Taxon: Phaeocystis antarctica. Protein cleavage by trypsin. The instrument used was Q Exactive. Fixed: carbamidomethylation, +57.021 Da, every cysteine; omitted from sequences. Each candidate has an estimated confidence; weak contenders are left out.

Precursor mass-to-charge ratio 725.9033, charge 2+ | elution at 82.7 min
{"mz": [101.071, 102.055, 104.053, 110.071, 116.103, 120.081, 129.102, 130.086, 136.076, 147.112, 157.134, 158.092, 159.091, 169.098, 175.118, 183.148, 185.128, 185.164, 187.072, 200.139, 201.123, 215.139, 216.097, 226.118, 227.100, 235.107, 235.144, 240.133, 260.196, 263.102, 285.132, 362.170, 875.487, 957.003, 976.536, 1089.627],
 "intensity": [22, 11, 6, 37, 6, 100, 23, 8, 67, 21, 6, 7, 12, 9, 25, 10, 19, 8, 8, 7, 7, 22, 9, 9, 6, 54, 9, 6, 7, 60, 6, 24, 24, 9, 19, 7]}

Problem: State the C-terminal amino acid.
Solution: Lysine, written K.

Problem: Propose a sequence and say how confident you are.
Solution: DFVLTPQQYVLK, 0.99

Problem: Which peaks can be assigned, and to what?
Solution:
101.07 imm Q
120.08 imm F
129.10 y(1)-H2O
130.09 y(1)-NH3
136.08 imm Y
147.11 y(1)
215.14 int. LT
226.12 int. PQ
235.11 a(2)
260.20 y(2)
263.10 b(2)
362.17 b(3)
976.54 y(8)
1089.63 y(9)

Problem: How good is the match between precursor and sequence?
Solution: +3.6 ppm, based on a calculated m/z of 725.9007.

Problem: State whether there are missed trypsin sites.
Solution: Missed sites: 0.

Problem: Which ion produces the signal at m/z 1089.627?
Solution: Ion: y(9). m/z: 1089.627. Corresponds to the last 9 residues (LTPQQYVLK), charge 1+.